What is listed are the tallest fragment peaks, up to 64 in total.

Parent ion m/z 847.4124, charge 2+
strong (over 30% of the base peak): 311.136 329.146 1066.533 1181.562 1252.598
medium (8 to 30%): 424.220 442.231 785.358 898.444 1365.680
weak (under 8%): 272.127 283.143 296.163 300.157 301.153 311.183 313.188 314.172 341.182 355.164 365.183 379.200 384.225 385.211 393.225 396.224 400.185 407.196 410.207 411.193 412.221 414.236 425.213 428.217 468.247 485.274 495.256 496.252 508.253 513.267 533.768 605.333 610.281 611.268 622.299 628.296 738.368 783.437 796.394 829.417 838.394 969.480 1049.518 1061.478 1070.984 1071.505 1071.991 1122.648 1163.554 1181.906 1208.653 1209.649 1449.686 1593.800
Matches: {"EAQLADPALYNDFAR": "high, 99%"}
PTMs: none
Theoretical neutral mass: 1692.8107 Da
Precursor error: -0.3 ppm
Bonds covered: 10 of 14
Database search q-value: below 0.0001
Taxon: Myxococcus xanthus
Observed mass: 1692.810 Da
Fragment matches:
- y_3, 393.225
- y_4, 508.253
- y_5, 622.299
- y_6, 785.358
- y_7, 898.444
- y_8, 969.480
- y_9, 1066.533
- y_9 2+, 533.768
- y_10, 1181.562
- y_11, 1252.598
- y_12, 1365.680
- b_3, 329.146
- b_4, 442.231
- b_5, 513.267
- b_6, 628.296
- y_10-H2O, 1163.554
- y_13-H2O 2+, 738.368
- b_3-H2O, 311.136
- b_4-H2O, 424.220
- b_5-H2O, 495.256
- b_6-H2O, 610.281
- b_6-NH3, 611.268
- a_3, 301.153
- a_4, 414.236
- a_5, 485.274
- int. LAD, 300.157
- int. AQL, 313.188
- int. ADPA, 355.164
- int. AQLA, 384.225
- int. QLAD, 428.217

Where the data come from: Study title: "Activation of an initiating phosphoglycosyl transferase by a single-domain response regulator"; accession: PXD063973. The sample was taken from Myxococcus xanthus DK 1622. Conditions of this sample: strain: DK1622 background; material: cells. Cleavage enzyme: trypsin. MS/MS on Orbitrap Exploris 480, fragmentation by HCD.